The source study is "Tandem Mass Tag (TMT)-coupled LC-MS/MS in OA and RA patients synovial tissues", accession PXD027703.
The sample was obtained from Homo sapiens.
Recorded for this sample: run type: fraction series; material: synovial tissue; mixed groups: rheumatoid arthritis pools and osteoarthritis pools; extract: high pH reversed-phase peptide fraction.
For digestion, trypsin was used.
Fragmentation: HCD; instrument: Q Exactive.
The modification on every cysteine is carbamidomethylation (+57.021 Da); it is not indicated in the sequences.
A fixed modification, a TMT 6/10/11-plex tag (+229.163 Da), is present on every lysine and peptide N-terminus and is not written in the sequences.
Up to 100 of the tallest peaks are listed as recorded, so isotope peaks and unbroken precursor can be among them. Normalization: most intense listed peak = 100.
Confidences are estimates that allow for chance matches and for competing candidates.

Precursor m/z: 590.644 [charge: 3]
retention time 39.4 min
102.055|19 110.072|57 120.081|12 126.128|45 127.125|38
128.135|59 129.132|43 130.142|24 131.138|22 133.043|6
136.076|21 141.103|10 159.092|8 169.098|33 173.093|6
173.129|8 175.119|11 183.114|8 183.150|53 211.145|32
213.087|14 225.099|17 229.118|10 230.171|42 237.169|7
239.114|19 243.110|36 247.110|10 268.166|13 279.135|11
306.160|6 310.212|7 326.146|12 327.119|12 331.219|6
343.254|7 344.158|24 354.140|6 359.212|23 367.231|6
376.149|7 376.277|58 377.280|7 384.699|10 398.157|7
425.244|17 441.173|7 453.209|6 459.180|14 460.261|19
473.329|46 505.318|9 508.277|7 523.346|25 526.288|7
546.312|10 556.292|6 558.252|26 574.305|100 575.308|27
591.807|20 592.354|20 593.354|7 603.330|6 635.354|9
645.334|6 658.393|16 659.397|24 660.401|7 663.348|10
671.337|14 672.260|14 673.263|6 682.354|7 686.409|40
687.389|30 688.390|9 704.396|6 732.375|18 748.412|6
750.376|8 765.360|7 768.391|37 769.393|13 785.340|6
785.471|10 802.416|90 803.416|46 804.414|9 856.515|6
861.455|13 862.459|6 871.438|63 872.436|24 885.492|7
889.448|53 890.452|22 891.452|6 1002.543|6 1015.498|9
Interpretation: ETNLDSLPLVDTHS - firm, 99%
Explained intensity: 68%; Bond coverage: 12 of 13; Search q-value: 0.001; Termini: one end was not made by the enzyme
Identified fragments: Imm-E 102.055, Imm-H 110.072, reporter ion 126.128, reporter ion 127.125, reporter ion 128.135, reporter ion 129.132, reporter ion 130.142, reporter ion 131.138, internal-LP-CO 183.150, internal-LP 211.145, y2-H2O 225.099, internal-LD 229.118, whole tag 230.171, internal-TH 239.114, y2 243.110, internal-PLV 310.212, y3-H2O 326.146, a1 331.219, y3 344.158, internal-DTH 354.140, b1 359.212, y7 2+ 384.699, y4-H2O 441.173, internal-VDTH 453.209, y4 459.180, b2 460.261, internal-PLVDT 526.288, a3 546.312, b3-H2O 556.292, y5 558.252, b3 574.305, b3 M+1 575.308, a4 659.397, a4 M+1 660.401, internal-PLVDTH 663.348, y6 671.337, b4 687.389, b4 M+1 688.390, y7-H2O 750.376, y7 768.391, y7 M+1 769.393, b5 802.416, b5 M+1 803.416, b5 M+2 804.414, a6 861.455, a6 M+1 862.459, b6-H2O 871.438, b6-H2O M+1 872.436, b6 889.448, b6 M+1 890.452, b6 M+2 891.452